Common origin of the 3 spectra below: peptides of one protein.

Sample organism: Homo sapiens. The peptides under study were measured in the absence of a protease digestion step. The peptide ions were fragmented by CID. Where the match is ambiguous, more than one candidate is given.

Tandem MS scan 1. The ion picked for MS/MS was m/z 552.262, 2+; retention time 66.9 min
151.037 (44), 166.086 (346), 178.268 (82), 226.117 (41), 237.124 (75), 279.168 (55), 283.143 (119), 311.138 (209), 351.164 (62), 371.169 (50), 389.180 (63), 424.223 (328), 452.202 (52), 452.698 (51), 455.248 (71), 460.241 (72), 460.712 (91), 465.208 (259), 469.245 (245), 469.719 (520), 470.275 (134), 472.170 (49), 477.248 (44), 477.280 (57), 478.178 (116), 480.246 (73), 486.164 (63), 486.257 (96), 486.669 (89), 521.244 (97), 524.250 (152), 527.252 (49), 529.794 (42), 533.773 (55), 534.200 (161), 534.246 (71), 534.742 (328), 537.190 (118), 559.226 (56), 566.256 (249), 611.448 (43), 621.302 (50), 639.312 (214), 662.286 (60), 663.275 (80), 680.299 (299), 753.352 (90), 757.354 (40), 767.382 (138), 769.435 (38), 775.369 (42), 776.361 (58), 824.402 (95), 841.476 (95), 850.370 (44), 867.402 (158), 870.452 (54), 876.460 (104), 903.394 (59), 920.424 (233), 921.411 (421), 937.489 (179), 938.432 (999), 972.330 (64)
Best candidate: YFLNTNNAF, confident, 99%
Matched peaks: 166.09 -> y_1 | 237.12 -> y_2 | 283.14 -> a_2 | 311.14 -> b_2 | 351.16 -> y_3 | 424.22 -> b_3 | 465.21 -> y_4 | 521.24 -> b_4-17 | 566.26 -> y_5 | 621.30 -> b_5-18 | 639.31 -> b_5 | 662.29 -> y_6-18 | 663.28 -> y_6-17 | 680.30 -> y_6 | 753.35 -> b_6 | 775.37 -> y_7-18 | 776.36 -> y_7-17 | 850.37 -> b_7-17 | 867.40 -> b_7 | 920.42 -> b_8-18 | 921.41 -> b_8-17 | 938.43 -> b_8

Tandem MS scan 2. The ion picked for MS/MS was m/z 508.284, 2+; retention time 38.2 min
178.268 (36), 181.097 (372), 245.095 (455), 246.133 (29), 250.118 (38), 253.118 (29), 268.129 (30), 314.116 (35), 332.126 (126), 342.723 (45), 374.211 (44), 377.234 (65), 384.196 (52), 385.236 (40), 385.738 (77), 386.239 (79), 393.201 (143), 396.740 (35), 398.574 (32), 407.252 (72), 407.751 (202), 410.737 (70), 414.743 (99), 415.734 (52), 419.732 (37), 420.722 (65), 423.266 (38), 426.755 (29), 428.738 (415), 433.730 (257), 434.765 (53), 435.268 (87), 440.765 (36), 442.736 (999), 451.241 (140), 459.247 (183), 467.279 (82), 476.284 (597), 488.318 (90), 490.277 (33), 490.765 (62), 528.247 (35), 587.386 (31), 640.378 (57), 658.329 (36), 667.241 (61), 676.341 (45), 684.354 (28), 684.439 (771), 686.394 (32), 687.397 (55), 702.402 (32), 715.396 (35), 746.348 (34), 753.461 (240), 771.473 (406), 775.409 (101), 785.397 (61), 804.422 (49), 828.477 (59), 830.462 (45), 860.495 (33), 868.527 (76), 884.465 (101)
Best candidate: M[+15.9949]PSPVRTVI, confident, 99%
Matched peaks: 181.10 -> b_2-64 | 245.10 -> b_2 | 268.13 -> b_3-64 | 314.12 -> b_3-18 | 332.13 -> b_3 | 342.72 -> y_6^2 | 377.23 -> y_7-18^2 | 384.20 -> b_7-18^2 | 386.24 -> y_7^2 | 393.20 -> b_7^2 | 433.73 -> b_8-18^2 | 434.77 -> y_8^2 | 442.74 -> b_8^2 | 476.28 -> precursor-64^2 | 488.32 -> y_4 | 528.25 -> b_5 | 587.39 -> y_5 | 684.35 -> b_6 | 684.44 -> y_6 | 753.46 -> y_7-18 | 771.47 -> y_7 | 785.40 -> b_7 | 868.53 -> y_8 | 884.47 -> b_8

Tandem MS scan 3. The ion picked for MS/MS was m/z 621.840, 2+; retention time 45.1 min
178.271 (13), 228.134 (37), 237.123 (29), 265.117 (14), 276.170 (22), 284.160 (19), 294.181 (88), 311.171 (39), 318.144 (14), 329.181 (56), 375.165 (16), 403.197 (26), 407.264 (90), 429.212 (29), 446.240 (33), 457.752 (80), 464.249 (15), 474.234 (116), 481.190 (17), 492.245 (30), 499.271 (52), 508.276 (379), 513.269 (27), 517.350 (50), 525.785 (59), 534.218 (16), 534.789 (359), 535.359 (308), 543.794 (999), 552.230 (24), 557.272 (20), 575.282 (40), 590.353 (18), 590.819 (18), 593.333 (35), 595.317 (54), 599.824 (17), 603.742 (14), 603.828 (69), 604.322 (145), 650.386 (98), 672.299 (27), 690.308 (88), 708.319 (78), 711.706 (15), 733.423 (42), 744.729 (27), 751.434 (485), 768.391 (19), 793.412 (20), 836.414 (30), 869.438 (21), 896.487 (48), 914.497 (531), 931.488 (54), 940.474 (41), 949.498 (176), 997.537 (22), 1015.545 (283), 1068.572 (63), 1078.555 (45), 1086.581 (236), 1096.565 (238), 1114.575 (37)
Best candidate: GVATYTDKLFK, confident, 99%
Matched peaks: 228.13 -> b_3 | 237.12 -> internal TY-28 | 265.12 -> internal TY | 276.17 -> y_2-18 | 294.18 -> y_2 | 311.17 -> b_4-18 | 329.18 -> b_4 | 407.26 -> y_3 | 457.75 -> y_7^2 | 464.25 -> a_5 | 474.23 -> b_5-18 | 481.19 -> internal TYTD | 492.25 -> b_5 | 499.27 -> y_8-18^2 | 508.28 -> y_8^2 | 517.35 -> y_4-18 | 534.79 -> y_9-18^2 | 535.36 -> y_4 | 543.79 -> y_9^2 | 575.28 -> b_6-18 | 593.33 -> y_10^2 | 650.39 -> y_5 | 690.31 -> b_7-18 | 708.32 -> b_7 | 733.42 -> y_6-18 | 751.43 -> y_6 | 836.41 -> b_8 | 896.49 -> y_7-18 | 914.50 -> y_7 | 931.49 -> b_9-18 | 949.50 -> b_9 | 997.54 -> y_8-18 | 1015.55 -> y_8 | 1068.57 -> y_9-18 | 1078.56 -> b_10-18 | 1086.58 -> y_9 | 1096.57 -> b_10

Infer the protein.
Cartilage acidic protein 1 (CRTAC1, Q9NQ79).

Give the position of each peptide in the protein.
YFLNTNNAF (131-139), GVATYTDKLFK (141-151), MPSPVRTVI (341-349).

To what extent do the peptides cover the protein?
4% coverage, from 29 of 661 residues.